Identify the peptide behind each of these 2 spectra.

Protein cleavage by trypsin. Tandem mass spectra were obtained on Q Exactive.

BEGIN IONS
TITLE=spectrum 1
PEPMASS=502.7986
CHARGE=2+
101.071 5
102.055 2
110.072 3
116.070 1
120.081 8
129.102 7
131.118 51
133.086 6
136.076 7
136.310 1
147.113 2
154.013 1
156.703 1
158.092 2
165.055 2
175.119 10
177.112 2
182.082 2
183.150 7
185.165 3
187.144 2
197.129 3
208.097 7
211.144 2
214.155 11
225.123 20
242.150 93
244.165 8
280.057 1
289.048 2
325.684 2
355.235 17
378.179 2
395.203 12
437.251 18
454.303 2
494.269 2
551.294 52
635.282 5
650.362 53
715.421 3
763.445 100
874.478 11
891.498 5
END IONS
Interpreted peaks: 763.445 [y7] | 242.150 [b2] | 650.362 [y6] | 551.294 [y5] | 225.123 [b2-NH3] | 355.235 [b3] | 395.203 [y3] | 214.155 [a2] | 874.478 [y8-NH3] | 175.119 [y1] | 136.076 [Y immonium] | 101.071 [Q immonium] | 891.498 [y8] | 158.092 [y1-NH3] | 325.684 [y6²⁺] | 378.179 [y3-NH3] | 454.303 [b4] | 494.269 [y4]
ID: LQLVGVGYR
Confidence: 0.99

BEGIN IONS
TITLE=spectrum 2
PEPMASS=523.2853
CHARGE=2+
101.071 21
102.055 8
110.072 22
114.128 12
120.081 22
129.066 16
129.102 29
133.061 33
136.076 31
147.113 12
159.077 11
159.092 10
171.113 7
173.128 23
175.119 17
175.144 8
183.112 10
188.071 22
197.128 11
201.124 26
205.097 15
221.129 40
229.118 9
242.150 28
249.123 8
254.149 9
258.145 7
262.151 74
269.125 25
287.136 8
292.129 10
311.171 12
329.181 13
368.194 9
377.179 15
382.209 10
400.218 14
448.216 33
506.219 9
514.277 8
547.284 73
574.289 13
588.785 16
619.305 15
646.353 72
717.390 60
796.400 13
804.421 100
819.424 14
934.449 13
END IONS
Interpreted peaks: 804.421 [y8] | 262.151 [y2] | 547.284 [y5] | 646.353 [y6] | 717.390 [y7] | 448.216 [y4] | 242.150 [b3] | 201.124 [internal LS] | 173.128 [internal LS-CO] | 101.071 [a2] | 175.119 [y1] | 129.066 [b2] | 377.179 [y3] | 400.218 [b5] | 329.181 [b4] | 311.171 [b4-H2O] | 159.077 [internal SA] | 183.112 [internal LS-H2O] | 382.209 [b5-H2O] | 514.277 [p-H2O²⁺] | 171.113 [internal AV] | 258.145 [internal SAV]
ID: GALSAVVADSR
Confidence: 0.99